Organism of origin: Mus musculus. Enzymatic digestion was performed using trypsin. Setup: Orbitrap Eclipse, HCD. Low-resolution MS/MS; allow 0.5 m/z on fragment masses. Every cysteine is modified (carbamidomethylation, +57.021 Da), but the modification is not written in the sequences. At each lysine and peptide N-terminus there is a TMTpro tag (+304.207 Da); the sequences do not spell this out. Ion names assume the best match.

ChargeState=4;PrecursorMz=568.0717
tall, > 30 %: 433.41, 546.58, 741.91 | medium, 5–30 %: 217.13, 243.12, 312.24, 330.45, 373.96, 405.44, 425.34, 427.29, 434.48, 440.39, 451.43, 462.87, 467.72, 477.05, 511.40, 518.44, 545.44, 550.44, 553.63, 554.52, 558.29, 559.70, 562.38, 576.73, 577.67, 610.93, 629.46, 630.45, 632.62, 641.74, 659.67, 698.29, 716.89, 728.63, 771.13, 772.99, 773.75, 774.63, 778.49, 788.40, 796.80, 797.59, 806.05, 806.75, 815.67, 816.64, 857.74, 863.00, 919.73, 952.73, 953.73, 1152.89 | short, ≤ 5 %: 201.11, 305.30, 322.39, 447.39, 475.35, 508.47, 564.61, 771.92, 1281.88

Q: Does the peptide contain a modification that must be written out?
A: No modification to report.

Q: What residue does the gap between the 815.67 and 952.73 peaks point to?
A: The spacing of 137.06 matches histidine (H), whose residue mass is 137.06.

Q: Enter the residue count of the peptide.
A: 17 residues in total.

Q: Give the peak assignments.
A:
| m/z | ion |
|---|---|
| 312.24 | y2 +HR |
| 425.34 | y3 +L |
| 629.46 | y5 +GF |
| 728.63 | y6 +V |
| 815.67 | y7 +S |
| 952.73 | y8 +H |
| 477.05 | y8 2+ |
| 1152.89 | y10 +SI |
| 1281.88 | y11 +E |
| 641.74 | y11 2+ |
| 698.29 | y12 2+ +I |
| 806.05 | y14 2+ +ES |
| 433.41 | b1 +Q |
| 546.58 | b2 +I |
| 659.67 | b3 +L |
| 330.45 | b3 2+ |
| 632.62 | y11-H2O 2+ |
| 857.74 | b5-H2O |
| 405.44 | a1 |
| 434.48 | b1 13C |
| 630.45 | y5 13C |
| 816.64 | y7 13C |
| 953.73 | y8 13C |

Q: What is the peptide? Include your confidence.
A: QILESIESIHSVGFLHR
How sure: confident

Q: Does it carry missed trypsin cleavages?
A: None.

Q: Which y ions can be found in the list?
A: y2, y3, y5, y6, y7, y8, y10, y11, y12 and y14.

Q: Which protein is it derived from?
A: Tau-tubulin kinase 2 (Ttbk2, Q3UVR3), residues 124 to 140.